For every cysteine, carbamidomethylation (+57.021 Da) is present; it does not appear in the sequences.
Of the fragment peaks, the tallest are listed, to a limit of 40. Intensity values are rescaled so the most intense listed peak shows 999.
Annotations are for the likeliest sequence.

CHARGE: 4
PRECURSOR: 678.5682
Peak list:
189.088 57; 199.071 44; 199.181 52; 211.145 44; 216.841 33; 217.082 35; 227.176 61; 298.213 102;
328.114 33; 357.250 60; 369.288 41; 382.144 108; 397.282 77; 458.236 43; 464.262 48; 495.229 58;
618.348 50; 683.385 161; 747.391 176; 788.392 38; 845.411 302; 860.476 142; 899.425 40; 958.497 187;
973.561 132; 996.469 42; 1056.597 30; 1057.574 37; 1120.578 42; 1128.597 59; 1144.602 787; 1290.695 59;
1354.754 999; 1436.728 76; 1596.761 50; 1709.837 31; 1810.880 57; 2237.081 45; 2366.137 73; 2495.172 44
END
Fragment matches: 458.236 = y4 | 683.385 = y6 +PK | 1436.728 = y13 | 1596.761 = y14 +C | 1709.837 = y15 +L | 1810.880 = y16 +T | 2237.081 = y20 | 2366.137 = y21 +E | 2495.172 = y22 +E | 217.082 = b2 +DT | 199.071 = b2-18 | 328.114 = b3-18 | 189.088 = a2
ID: DTEEAAFHTLCPYGHEAVPKPEGR (fairly high, 90%)
Molecular formula: C118H175N33O39S | Share of listed intensity explained: 16% | Bonds covered: 9 of 23

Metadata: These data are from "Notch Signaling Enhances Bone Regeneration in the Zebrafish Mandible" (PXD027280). The sample comes from Danio rerio. Sample details: material: regenerating mandible tissue. The digesting enzyme was trypsin. Acquired on Q Exactive HF. Multiply charged fragments may be listed at their singly charged m/z, since the data were charge-deconvoluted.